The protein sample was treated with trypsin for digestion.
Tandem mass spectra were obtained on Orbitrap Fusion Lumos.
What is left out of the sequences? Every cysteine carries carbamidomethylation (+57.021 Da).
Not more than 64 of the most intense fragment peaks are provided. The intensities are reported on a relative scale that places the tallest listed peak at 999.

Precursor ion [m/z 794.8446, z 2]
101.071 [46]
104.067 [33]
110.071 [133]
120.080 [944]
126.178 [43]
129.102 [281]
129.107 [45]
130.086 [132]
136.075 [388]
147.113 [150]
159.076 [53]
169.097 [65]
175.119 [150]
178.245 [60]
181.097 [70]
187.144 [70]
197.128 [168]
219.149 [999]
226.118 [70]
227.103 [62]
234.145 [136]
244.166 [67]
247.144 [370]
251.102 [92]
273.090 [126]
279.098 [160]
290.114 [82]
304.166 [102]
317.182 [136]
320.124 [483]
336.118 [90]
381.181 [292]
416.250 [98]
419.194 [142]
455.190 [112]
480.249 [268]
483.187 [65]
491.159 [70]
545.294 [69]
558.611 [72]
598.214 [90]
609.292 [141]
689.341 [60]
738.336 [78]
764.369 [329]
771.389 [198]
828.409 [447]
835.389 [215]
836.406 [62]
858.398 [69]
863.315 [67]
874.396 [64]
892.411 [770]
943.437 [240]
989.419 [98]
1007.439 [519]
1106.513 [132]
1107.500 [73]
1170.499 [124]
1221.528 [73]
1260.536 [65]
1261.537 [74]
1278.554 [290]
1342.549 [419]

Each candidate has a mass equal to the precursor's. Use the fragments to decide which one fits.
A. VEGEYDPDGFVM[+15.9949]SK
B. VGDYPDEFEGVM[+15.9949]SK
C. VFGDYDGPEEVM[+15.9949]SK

Option C: VFGDYDGPEEVM[+15.9949]SK.

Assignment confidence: 0.99
Explained peaks: 120.080: imm. F; 129.102: y1-H2O; 130.086: y1-NH3; 136.075: imm. Y; 147.113: y1; 219.149: a2; 227.103: int. PE; 234.145: y2; 247.144: b2; 251.102: int. DY-CO; 279.098: int. DY; 304.166: b3; 317.182: y3-CH4SO; 320.124: int. FGD; 336.118: int. GDY; 381.181: y3; 416.250: y4-CH4SO; 419.194: b4; 480.249: y4; 483.187: int. FGDY; 545.294: y5-CH4SO; 609.292: y5; 738.336: y6; 771.389: y7-CH4SO; 828.409: y8-CH4SO; 835.389: y7; 874.396: y8-H2O; 892.411: y8; 943.437: y9-CH4SO; 989.419: y9-H2O; 1007.439: y9; 1170.499: y10; 1221.528: y11-CH4SO; 1278.554: y12-CH4SO; 1342.549: y12